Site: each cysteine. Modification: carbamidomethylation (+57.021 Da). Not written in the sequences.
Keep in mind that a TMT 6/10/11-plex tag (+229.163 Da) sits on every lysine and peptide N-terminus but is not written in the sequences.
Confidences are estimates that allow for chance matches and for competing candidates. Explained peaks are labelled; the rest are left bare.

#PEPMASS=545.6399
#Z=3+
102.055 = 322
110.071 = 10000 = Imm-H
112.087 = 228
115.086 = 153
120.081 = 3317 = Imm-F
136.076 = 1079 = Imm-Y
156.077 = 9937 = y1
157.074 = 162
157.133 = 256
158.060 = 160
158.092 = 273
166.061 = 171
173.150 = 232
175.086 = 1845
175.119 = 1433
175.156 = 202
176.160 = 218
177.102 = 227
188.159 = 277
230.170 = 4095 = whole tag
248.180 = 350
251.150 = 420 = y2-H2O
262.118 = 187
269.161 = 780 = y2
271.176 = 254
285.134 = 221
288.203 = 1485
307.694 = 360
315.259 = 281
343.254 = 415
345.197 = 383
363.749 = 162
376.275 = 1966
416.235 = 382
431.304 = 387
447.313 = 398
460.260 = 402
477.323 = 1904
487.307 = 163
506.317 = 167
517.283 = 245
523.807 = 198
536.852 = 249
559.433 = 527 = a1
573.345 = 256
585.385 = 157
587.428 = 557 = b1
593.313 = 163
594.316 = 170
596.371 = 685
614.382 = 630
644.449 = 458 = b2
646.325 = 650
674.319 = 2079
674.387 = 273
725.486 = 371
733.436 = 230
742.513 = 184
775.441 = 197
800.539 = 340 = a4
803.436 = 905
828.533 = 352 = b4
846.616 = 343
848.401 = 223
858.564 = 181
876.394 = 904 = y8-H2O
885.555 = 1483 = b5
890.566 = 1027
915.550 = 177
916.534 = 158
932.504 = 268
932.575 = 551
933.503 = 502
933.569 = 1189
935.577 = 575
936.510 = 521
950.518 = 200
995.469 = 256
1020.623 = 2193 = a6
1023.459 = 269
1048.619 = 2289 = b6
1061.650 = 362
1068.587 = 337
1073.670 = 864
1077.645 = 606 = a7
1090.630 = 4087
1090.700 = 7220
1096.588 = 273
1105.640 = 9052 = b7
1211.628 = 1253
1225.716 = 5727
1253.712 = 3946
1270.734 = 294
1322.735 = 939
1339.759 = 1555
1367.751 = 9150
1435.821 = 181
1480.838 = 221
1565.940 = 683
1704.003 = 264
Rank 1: KGPSGYGFNLH
Estimated confidence: almost certain
Mods: only the fixed ones | Explained intensity: 42% | Bond coverage: 8 of 10 | From protein: Na(+)/H(+) exchange regulatory cofactor NHE-RF1 (NHERF1, O14745) | Species: Homo sapiens | Specificity: one end was not made by the enzyme

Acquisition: Source species: Homo sapiens. Conditions of this sample: material: esophageal biopsy; multiplexed: Barrett's esophagus, paired adjacent normal and non-Barrett's control biopsies. The peptides come from proteins digested with trypsin. Spectra were acquired on Q Exactive HF-X. Charge deconvolution was applied to those fragments whose charge was readable.